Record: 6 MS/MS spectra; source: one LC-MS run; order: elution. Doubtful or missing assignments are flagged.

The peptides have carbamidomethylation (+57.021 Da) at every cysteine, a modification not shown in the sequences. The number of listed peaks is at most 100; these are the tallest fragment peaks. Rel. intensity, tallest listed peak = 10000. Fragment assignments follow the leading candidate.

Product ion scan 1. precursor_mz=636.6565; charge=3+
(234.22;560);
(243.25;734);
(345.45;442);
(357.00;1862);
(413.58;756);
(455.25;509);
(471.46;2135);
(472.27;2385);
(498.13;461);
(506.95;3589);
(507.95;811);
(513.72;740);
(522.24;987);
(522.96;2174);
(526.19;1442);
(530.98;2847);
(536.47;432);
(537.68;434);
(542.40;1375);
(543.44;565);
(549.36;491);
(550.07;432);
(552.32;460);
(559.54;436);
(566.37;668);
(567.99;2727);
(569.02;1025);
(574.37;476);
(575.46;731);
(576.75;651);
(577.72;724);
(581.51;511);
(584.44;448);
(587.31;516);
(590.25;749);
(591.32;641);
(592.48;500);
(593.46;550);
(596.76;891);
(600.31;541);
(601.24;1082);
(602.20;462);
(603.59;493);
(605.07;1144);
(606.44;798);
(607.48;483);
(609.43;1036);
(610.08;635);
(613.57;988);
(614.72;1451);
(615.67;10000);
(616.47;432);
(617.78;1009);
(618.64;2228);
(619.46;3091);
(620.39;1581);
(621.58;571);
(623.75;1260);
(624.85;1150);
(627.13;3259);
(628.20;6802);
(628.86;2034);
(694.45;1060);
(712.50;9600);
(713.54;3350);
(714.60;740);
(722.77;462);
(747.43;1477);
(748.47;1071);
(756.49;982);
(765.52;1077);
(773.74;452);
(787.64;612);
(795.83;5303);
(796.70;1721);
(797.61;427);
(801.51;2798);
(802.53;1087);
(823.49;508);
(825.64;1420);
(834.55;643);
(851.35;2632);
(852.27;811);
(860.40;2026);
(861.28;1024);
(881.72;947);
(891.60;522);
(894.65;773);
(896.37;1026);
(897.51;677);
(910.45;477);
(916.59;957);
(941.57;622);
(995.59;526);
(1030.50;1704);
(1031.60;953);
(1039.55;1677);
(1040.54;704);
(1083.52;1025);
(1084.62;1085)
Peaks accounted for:
* 615.67 = y5
* 712.50 = y6 +P
* 825.64 = y7 +L
* 896.37 = y8 +A
* 795.83 = y15^2+
* 860.40 = y16^2+ +E
* 756.49 = b6
* 941.57 = b8 +QG
* 471.46 = b8^2+
* 506.95 = b9^2+ +A
* 1083.52 = b10 +A
* 542.40 = b10^2+
* 881.72 = b16^2+
* 694.45 = y6-H2O
* 616.47 = y5 isotope
* 713.54 = y6 isotope
* 897.51 = y8 isotope
Call: [Acetyl]-M[Oxidation]EPPKDQGAALPQKPDK (0.99)
Calculated mass: 1906.9459 Da | Precursor mass error: +0.9 ppm | Intensity explained: 33% | Source protein: non-specific serine/threonine protein kinase (Araf, E9Q0P8)

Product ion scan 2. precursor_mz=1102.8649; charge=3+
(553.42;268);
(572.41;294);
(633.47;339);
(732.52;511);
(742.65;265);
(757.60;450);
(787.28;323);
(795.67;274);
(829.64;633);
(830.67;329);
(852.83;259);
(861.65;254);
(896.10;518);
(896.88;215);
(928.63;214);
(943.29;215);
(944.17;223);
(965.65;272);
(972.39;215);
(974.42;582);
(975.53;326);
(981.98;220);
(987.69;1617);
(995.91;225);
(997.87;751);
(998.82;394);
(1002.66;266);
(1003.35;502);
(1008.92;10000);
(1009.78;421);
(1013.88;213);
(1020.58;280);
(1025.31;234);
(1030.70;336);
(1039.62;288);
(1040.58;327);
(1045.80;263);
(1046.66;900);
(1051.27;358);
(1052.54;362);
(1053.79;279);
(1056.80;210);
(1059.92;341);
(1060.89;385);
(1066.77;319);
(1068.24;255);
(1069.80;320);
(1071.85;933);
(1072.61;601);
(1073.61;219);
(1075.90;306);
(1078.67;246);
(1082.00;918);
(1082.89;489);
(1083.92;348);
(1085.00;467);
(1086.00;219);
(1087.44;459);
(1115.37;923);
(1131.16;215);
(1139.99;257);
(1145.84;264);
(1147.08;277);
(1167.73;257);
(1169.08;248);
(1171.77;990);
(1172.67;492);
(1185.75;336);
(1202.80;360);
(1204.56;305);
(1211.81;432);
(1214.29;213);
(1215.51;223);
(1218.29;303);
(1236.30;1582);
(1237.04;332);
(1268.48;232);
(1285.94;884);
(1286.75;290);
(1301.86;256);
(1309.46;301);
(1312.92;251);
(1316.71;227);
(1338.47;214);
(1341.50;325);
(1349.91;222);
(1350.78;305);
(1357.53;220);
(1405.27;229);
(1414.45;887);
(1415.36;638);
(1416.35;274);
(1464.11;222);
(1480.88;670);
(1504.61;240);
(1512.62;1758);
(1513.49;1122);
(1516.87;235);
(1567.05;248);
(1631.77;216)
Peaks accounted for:
* 633.47 = y6
* 732.52 = y7 +V
* 1071.85 = y19^2+
* 1115.37 = y20^2+ +S
* 1171.77 = y21^2+ +L
* 1236.30 = y22^2+ +E
* 1285.94 = y23^2+ +V
* 1414.45 = y25^2+ +EQ
* 1512.62 = y27^2+ +PV
* 1008.92 = y27^3+
* 1046.66 = y28^3+ +I
* 965.65 = b9
* 1078.67 = b10 +L
* 1516.87 = b14
Call: LGIPVEQVELSM[Oxidation]GM[Oxidation]SMDFQHAIEVGSTNVR (0.85) or LGIPVEQVELSM[Oxidation]GMSM[Oxidation]DFQHAIEVGSTNVR (0.10)
Positional isomers that this scan does not fully resolve.
Calculated mass: 3305.5730 Da | Precursor mass error: -0.0 ppm | Intensity explained: 40% | Source protein: Pyridoxal phosphate homeostasis protein (Plpbp, Q9Z2Y8)

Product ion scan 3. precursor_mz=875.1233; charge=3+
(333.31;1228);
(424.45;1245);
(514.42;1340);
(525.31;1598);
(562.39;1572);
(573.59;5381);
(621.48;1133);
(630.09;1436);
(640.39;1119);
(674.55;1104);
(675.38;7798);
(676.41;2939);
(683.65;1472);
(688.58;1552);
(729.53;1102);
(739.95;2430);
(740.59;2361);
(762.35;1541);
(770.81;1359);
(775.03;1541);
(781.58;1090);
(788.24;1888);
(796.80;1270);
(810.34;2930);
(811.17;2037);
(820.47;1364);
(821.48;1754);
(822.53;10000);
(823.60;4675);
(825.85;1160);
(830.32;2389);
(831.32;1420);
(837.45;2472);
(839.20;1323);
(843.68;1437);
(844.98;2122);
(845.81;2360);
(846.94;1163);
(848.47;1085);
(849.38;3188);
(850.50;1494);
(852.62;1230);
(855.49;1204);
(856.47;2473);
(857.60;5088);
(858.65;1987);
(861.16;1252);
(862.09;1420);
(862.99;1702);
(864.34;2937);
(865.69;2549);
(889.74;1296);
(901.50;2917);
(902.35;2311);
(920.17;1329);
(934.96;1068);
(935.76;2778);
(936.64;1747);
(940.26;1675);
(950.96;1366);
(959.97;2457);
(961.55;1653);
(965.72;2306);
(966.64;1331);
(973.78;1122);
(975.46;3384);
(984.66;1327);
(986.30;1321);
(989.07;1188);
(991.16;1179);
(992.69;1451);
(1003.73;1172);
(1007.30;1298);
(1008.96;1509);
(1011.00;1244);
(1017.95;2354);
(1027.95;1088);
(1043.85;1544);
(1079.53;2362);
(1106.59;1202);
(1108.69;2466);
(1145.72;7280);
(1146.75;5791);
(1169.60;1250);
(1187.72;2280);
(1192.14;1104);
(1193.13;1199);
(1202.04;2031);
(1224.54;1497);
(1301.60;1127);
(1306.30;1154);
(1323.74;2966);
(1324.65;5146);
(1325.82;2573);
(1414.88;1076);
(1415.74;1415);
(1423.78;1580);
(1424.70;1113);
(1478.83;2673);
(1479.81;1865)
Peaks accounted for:
* 675.38 = y6
* 822.53 = y7 +F
* 1145.72 = y10 +PLL
* 573.59 = y10^2+
* 630.09 = y11^2+ +L
* 781.58 = y14^2+ +SSE
* 830.32 = y15^2+ +P
* 837.45 = b7
* 683.65 = b12^2+
* 1478.83 = b13 +L
* 739.95 = b13^2+
* 844.98 = b15^2+ +PL
* 901.50 = b16^2+ +L
* 975.46 = b17^2+ +F
* 562.39 = a5
* 676.41 = y6 isotope
* 823.60 = y7 isotope
* 1146.75 = y10 isotope
* 1479.81 = b13 isotope
Call: LAEYICSKPSSELPLLFPCGTIK (0.90)
Calculated mass: 2622.3437 Da | Precursor mass error: +1.7 ppm | Intensity explained: 33% | Source protein: Uroporphyrinogen-III synthase (Uros, P51163)

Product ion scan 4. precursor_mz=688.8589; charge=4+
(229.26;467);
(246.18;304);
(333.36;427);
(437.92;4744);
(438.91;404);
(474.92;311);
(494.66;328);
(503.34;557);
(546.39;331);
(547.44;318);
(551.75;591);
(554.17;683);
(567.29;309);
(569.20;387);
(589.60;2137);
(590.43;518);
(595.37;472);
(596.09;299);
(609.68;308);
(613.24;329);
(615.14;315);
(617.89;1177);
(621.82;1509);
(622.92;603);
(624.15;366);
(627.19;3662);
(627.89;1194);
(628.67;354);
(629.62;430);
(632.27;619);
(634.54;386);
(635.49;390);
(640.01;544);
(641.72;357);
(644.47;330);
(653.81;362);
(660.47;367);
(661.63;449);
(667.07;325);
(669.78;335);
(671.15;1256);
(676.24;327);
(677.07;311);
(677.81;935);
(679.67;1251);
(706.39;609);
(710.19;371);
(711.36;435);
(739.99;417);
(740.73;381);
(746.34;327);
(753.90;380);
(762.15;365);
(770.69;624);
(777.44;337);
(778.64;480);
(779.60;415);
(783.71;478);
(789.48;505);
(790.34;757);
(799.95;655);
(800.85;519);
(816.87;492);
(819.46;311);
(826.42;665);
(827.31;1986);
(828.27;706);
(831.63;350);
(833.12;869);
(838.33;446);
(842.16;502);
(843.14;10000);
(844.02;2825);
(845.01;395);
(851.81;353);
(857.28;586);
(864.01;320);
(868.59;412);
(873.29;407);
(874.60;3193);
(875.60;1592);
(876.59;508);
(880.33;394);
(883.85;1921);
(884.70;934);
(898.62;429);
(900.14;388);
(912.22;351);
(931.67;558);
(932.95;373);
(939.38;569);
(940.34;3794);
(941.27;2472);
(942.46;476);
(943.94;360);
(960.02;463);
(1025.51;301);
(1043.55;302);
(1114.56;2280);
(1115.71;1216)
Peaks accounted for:
* 874.60 = y8
* 827.31 = y16^2+
* 589.60 = y17^3+ +I
* 627.19 = y18^3+ +L
* 777.44 = b7
* 437.92 = y8^2+ or b8^2+
* 883.85 = y17^2+ or b17^2+
* 940.34 = y18^2+ or b18^2+
* 875.60 = y8 isotope
Call: M[Oxidation]CLAADVPLIESGTAGYLGQVTTIKK (0.60)

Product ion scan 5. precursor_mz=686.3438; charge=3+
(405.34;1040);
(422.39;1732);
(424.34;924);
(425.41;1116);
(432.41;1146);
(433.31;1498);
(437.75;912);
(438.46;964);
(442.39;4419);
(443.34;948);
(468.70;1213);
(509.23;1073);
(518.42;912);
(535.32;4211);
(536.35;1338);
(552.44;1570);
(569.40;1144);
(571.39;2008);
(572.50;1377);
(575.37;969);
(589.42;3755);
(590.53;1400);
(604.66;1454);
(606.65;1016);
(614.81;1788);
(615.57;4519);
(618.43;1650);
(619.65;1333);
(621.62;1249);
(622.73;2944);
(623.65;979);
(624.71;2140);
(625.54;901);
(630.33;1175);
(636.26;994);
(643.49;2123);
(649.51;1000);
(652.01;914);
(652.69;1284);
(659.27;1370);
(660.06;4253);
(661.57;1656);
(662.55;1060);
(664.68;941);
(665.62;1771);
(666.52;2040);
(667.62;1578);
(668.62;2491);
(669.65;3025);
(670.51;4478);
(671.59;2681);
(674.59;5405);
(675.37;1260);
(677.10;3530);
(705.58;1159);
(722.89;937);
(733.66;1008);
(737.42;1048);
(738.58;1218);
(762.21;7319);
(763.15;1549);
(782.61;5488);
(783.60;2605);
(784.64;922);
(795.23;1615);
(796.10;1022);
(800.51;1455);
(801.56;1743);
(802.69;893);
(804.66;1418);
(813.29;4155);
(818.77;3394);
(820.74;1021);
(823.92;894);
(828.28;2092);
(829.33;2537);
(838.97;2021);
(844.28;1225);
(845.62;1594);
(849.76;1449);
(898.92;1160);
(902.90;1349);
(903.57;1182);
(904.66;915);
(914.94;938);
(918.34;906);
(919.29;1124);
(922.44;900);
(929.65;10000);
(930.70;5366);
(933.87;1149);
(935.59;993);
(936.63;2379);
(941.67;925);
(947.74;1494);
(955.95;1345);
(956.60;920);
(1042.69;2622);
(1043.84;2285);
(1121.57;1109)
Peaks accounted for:
* 422.39 = y3 +QFK
* 535.32 = y4 +I
* 936.63 = y8
* 813.29 = y14^2+
* 914.94 = y16^2+ +GF
* 433.31 = b4
* 659.27 = b6 +PE
* 1121.57 = b10
* 705.58 = b13^2+ +SSN
* 818.77 = b15^2+ +II
* 955.95 = b17^2+ +QF
* 762.21 = b14^2+ or y6
* 536.35 = y4 isotope
Call: LDGFPEEFSVSSNIIQFK (0.90)
Calculated mass: 2056.0153 Da | Precursor mass error: -2.8 ppm | Intensity explained: 17% | Source protein: BTB/POZ domain-containing protein KCTD4 (Kctd4, Q9D7X1)

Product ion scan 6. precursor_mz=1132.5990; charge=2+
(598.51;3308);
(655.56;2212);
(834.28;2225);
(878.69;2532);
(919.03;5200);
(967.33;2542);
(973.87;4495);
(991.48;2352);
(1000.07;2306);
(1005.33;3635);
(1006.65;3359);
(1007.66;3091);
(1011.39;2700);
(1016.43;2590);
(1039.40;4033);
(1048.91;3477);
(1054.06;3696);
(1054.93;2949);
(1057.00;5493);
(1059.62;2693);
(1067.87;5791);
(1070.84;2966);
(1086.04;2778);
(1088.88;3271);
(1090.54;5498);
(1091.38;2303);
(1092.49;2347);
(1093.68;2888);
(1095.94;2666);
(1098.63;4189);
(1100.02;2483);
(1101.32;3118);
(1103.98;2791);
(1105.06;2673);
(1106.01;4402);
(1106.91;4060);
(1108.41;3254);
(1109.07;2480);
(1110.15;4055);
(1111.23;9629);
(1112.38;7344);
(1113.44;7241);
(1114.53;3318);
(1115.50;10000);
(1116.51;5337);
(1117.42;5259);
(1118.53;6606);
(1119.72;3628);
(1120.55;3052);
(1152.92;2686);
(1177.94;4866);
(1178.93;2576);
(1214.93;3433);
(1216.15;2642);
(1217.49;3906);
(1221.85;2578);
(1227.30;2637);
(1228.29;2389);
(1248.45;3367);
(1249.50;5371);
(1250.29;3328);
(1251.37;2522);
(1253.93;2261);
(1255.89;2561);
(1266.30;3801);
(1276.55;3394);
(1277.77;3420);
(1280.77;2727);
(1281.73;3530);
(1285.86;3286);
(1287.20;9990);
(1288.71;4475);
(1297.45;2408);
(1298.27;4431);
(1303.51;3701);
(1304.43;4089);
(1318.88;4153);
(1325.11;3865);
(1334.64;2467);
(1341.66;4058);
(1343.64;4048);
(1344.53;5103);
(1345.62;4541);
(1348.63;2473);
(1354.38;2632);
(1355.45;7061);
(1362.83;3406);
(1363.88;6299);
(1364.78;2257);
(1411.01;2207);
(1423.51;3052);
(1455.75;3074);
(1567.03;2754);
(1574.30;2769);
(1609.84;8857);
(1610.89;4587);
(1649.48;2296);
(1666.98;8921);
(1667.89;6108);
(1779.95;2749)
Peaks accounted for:
* 1011.39 = y9
* 1455.75 = y13
* 1609.84 = y15 +PG
* 1666.98 = y16 +G
* 834.28 = y16^2+
* 1779.95 = y17 +L
* 598.51 = b6
* 655.56 = b7 +G
* 1253.93 = b13
* 1567.03 = b16 +ALE
* 1059.62 = b21^2+ or y21-H2O^2+
* 1610.89 = y15 isotope
* 1667.89 = y16 isotope
Call: KDGLALGPGPFVTALEYATDTK (0.90)
Calculated mass: 2263.1736 Da | Precursor mass error: +4.3 ppm | Intensity explained: 14% | Source protein: Haloacid dehalogenase-like hydrolase domain-containing protein 2 (Hdhd2, Q3UGR5)

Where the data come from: Sample from Mus musculus. Part of a tissue atlas of mouse protein expression and phosphorylation across nine tissues. These runs hold brain protein expression profiled by GeLC-MS, with 12 gel slices, and testis phosphoproteome profiled by SCX fractionation and IMAC enrichment, with 12 fractions each injected twice. Sample conditions: run type: fraction series; material: brain; extract: whole proteome, in-gel tryptic digest; fraction: 10. Digestion protease: trypsin. Spectra were acquired by CID fragmentation; the instrument was LTQ Orbitrap. The fragment scans are low resolution (about ±0.5 m/z).